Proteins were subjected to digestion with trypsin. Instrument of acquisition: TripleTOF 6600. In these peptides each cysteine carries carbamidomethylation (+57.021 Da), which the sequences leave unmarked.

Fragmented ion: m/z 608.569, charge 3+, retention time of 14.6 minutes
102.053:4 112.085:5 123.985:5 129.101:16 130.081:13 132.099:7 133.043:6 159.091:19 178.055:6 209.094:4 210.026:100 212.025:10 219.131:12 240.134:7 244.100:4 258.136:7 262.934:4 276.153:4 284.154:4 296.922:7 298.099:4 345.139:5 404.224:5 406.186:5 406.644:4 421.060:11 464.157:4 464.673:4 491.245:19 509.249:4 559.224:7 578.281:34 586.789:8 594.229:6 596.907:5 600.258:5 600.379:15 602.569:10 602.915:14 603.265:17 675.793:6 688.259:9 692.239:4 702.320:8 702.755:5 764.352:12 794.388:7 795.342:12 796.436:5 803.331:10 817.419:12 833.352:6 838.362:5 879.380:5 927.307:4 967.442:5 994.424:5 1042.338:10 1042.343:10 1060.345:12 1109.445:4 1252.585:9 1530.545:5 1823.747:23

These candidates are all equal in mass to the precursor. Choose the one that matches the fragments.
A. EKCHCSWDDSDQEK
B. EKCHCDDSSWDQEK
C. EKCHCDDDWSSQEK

C (EKCHCDDDWSSQEK).

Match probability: 0.99
Fragment matches: 578.28 is y5 | 159.09 is Imm-W | 491.25 is y4 | 129.10 is y1-H2O | 764.35 is y6 | 1060.35 is b8 | 602.57 is precursor-H2O+++ | 1042.34 is b8-H2O | 240.13 is b2-H2O | 133.04 is Imm-C(cam) | 879.38 is y7 | 1530.55 is b12-H2O | 994.42 is y8 | 345.14 is int. SQE | 406.64 is b6-H2O++ | 927.31 is b7-H2O | 1109.45 is y9 | 276.15 is y2 | 464.16 is b7-H2O++